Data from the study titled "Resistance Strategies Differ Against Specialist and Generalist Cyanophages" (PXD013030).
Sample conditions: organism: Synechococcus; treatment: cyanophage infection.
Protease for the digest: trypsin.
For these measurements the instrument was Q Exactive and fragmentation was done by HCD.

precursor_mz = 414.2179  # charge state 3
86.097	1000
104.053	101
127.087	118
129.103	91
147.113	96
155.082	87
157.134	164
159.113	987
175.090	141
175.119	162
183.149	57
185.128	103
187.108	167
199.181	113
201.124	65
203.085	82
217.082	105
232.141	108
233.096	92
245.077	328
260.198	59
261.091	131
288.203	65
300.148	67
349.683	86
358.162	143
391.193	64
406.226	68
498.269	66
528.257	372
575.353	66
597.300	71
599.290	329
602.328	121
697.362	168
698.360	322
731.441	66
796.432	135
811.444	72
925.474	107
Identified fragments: y1+ +K 147.113, y4+ +HVD 498.269, y6+ +AQ 697.362, y7+ +V 796.432, y8+ +E 925.474, b2+ +IA 185.128, y1-H2O+ 129.103, a2+ 157.134, immonium L/I 86.097, immonium M 104.053
Peptide: IAMEVAQHVDK - confident, 99%
Molecular formula: C53H89N15O17S
Theoretical neutral mass: 1239.6282 Da
Precursor error: +3.0 ppm
Share of listed intensity explained: 30%
Cleavages seen: 6 of 10
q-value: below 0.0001
Neutral mass: 1239.632 Da
Residues the ladder does not order: I1-A2, A6-Q7, H8-D10
Likely co-fragmented peptide: SVDEIVAHTDR, charge 3, m/z 414.54; its peaks: y1+ 175.119, b2+ 187.108, y3+ 391.193, y4+ 528.257, y5+ 599.290, y6+ 698.360, y7+ 811.444